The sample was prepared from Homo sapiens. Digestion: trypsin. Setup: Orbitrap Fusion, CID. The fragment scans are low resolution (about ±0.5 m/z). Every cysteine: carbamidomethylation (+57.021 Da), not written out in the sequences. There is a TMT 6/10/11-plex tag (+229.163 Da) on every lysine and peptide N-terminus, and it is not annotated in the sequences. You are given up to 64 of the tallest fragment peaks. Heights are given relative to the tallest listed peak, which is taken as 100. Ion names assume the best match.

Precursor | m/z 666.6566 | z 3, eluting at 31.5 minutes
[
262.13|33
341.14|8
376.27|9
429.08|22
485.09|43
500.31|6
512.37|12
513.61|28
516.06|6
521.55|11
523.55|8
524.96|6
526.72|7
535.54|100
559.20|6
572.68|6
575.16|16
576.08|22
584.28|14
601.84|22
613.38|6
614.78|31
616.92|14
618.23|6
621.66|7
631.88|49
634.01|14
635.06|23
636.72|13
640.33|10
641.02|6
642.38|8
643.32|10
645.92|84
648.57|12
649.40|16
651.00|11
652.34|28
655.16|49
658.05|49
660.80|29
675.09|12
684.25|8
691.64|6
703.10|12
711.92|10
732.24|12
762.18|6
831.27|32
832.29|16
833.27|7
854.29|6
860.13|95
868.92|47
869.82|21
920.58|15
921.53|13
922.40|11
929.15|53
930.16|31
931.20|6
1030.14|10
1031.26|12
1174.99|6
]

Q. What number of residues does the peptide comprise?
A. Residues: 17.

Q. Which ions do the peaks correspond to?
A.
y2 +SR: 262.13
y6: 631.88
y9 +PAE: 929.15
y10++ +T: 516.06
y12++ +VH: 634.01
y14++ +GV: 711.92
b3 +ACD: 576.08
b6 +GVV: 831.27
b7++ +H: 485.09
b8++ +T: 535.54
b11++ +PAE: 684.25
b15++: 868.92
y11++ or b9++: 584.28
b5 or b12++: 732.24
prec-H2O+++: 660.80
y9 isotope: 930.16

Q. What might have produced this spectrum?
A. ACDGVVHTPAEPTGDSR
Probability: 99%

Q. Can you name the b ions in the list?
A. b3, b6, b7, b8, b11 and b15.